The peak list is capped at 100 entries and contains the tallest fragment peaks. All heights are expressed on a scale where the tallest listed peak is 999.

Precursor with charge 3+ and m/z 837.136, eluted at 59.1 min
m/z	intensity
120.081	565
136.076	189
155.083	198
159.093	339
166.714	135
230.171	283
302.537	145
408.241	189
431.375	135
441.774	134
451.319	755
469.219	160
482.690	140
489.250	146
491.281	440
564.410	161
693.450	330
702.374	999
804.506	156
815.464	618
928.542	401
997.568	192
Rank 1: (tmtpro)-GEPGGILC(cam)FLPGWQEIK(tmtpro) (highly likely)
Bonds covered: 7 of 16; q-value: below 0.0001; Source protein: ATP-dependent RNA helicase DHX30 (Dhx30, Q99PU8); Residues: 689-705; Neutral mass: 2508.386 Da
Peak identities:
120.081,immonium F
155.083,internal PG
159.093,immonium W
451.319,y1
469.219,internal PGWQ
491.281,b2
564.410,y2
693.450,y3
702.374,b5
815.464,b6
928.542,b7

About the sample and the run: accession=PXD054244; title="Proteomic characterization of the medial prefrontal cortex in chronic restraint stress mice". The sample comes from Mus musculus. The sample: material: medial prefrontal cortex. Digestion protease: trypsin. The spectra were recorded on Orbitrap Fusion Lumos.